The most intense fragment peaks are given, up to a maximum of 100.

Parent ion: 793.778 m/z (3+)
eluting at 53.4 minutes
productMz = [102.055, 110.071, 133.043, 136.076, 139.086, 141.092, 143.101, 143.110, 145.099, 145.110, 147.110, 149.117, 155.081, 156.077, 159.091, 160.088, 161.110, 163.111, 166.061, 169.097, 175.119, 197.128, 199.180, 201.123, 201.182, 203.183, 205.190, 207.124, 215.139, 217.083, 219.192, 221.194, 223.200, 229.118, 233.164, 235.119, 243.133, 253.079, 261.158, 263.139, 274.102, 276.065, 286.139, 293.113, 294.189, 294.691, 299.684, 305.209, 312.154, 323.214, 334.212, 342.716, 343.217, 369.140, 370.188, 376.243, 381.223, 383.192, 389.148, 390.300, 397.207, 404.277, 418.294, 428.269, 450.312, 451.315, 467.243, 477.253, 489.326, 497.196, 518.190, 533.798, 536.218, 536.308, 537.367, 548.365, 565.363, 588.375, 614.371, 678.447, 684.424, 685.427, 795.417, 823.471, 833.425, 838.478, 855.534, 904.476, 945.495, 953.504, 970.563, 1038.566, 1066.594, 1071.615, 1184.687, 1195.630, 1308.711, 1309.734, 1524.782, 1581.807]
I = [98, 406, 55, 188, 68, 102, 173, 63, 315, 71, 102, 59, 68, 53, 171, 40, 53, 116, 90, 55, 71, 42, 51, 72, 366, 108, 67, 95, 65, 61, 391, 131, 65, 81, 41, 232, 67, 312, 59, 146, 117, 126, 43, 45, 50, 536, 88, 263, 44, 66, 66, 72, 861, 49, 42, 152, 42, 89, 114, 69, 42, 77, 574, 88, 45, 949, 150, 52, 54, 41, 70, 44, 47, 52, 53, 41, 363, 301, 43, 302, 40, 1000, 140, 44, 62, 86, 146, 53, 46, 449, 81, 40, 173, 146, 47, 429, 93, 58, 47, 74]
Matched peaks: 451.315 is y1 +K(+304.21), 588.375 is y2 +H, 294.691 is y2^2+, 685.427 is y3 +P, 343.217 is y3^2+, 855.534 is y5 +GL, 428.269 is y5^2+, 970.563 is y6 +D, 1071.615 is y7 +T, 536.308 is y7^2+, 1184.687 is y8 +I, 418.294 is b1 +(+304.21)-L, 565.363 is b2 +F, 678.447 is b3 +I, 838.478 is b4 +C(+57.02), 953.504 is b5 +D, 1066.594 is b6 +L, 1195.630 is b7 +E, 1308.711 is b8 +I, 1524.782 is b10 +TD, 1581.807 is b11 +G, 390.300 is a1, 537.367 is a2, 197.128 is int IT-18, 201.123 is int DL-28, 207.124 is int PH-28, 215.139 is int IT, 217.083 is int TD, 229.118 is int DL, 233.164 is int FI-28, 235.119 is int PH, 243.133 is int LE, 261.158 is int FI, 274.102 is int TDG, 276.065 is int C(+57.02)D, 286.139 is int DGL, 383.192 is int DGLP, 389.148 is int IC(+57.02)D, 518.190 is int C(+57.02)DLE, 536.218 is int FIC(+57.02)D, 102.055 is immonium E, 110.071 is immonium H, 133.043 is immonium C(cam), 305.209 is cleaved tag
What it could be:
* (+304.21)-LFIC(+57.02)DLEITDGLPHK(+304.21), 99%
PTMs: an iTRAQ 8-plex tag on the N-terminus, carbamidomethylation on C4 and an iTRAQ 8-plex tag on K15
Calculated monoisotopic mass: 2378.3129 Da
Backbone bonds with an ion: 14 of 14
Organism: Penaeus vannamei
Order not fixed by the main ion series: none

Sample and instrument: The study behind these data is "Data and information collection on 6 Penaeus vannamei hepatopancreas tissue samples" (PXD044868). Source species: Penaeus vannamei. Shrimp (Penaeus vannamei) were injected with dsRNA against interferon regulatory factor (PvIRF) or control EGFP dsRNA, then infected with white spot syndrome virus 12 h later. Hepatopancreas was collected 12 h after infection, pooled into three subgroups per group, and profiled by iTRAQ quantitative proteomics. Recorded for this sample: material: hepatopancreas; treatment: white spot syndrome virus infection; time: 12 h post infection. Peptides were generated by digestion with trypsin. Instrument: Q Exactive HF.